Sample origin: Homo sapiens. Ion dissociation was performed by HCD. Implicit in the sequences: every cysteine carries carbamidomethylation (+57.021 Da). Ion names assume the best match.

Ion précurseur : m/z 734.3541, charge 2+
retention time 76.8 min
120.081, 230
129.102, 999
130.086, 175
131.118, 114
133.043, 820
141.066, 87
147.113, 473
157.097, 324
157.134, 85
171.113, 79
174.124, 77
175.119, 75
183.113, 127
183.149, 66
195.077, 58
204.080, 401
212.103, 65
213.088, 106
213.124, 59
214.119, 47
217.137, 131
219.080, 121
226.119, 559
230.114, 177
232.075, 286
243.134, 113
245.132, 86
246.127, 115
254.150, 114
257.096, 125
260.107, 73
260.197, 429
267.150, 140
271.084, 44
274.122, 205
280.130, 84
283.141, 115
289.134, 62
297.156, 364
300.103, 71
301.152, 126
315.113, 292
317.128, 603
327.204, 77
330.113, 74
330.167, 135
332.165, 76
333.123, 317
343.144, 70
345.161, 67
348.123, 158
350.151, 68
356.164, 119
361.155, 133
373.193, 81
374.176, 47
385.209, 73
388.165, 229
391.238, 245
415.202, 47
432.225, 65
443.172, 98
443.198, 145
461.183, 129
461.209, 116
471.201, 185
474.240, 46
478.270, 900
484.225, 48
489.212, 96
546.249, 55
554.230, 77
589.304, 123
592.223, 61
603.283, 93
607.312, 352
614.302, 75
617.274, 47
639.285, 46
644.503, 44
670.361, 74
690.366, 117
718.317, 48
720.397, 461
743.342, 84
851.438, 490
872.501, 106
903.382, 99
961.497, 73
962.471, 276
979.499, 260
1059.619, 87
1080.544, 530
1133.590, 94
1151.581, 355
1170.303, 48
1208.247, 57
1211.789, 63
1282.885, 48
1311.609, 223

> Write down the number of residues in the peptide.
12 residues long.

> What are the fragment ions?
147.113 y1 +K, 260.197 y2 +I, 391.238 y3 +M, 478.270 y4 +S, 607.312 y5 +E, 720.397 y6 +L, 851.438 y7 +M, 979.499 y8 +Q, 1080.544 y9 +T, 1151.581 y10 +A, 1311.609 y11 +C, 157.097 b1 +[+43.0058]-I, 317.128 b2 +C, 388.165 b3 +A, 489.212 b4 +T, 617.274 b5 +Q, 130.086 y1-NH3, 589.304 y5-H2O, 962.471 y8-NH3, 471.201 b4-H2O, 129.102 a1, 289.134 a2, 204.080 int. CA-CO, 212.103 int. TQ-H2O, 217.137 int. ML-CO, 219.080 int. SM, 230.114 int. TQ, 232.075 int. CA, 243.134 int. LE, 245.132 int. ML, 260.107 int. QM, 283.141 int. ATQ-H2O, 301.152 int. ATQ, 315.113 int. CAT-H2O, 330.113 int. ESM-H2O, 330.167 int. LES, 332.165 int. SMI, 333.123 int. CAT, 343.144 int. TQM-H2O, 348.123 int. ESM, 356.164 int. MLE-H2O, 361.155 int. TQM, 373.193 int. QML, 374.176 int. MLE, 461.183 int. CATQ, 461.209 int. MLES, 474.240 int. TQML, 133.043 imm(C(cam))

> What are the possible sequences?
[+43.0058]-ICATQMLESMIK (0.99)